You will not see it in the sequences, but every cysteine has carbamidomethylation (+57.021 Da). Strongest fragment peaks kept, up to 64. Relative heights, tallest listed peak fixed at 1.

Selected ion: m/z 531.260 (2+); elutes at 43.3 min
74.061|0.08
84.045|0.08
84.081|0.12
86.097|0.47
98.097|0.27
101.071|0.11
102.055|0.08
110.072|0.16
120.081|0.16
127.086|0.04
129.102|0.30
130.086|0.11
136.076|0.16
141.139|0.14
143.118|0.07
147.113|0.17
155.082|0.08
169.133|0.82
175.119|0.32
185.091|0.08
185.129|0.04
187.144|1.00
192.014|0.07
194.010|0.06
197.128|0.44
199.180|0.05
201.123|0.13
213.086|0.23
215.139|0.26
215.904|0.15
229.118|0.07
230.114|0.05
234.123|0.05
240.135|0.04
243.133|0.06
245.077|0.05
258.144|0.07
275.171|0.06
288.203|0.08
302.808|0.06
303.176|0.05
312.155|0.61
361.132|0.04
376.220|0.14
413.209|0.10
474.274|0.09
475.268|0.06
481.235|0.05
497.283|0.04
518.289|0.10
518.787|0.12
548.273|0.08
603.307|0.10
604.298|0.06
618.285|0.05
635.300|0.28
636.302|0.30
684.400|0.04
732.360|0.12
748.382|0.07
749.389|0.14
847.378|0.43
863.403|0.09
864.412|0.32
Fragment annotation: 74.061 is a1; 84.045 is imm. E-18; 86.097 is imm. L/I; 102.055 is imm. E; 175.119 is y1; 187.144 is a2; 197.128 is b2-18; 215.139 is b2; 312.155 is b3-18; 474.274 is y4; 603.307 is y5; 732.360 is y6; 847.378 is y7
Interpretation: TLDEEALDR (confidence 99%)
Mods: none | Calculated mass: 1060.5037 Da | Species: Mus musculus | Observed mass: 1060.505 Da

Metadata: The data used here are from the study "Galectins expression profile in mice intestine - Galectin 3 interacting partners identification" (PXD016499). The origin of the sample is Mus musculus. Digestion of the proteins employed trypsin. Which fragmentation method? HCD.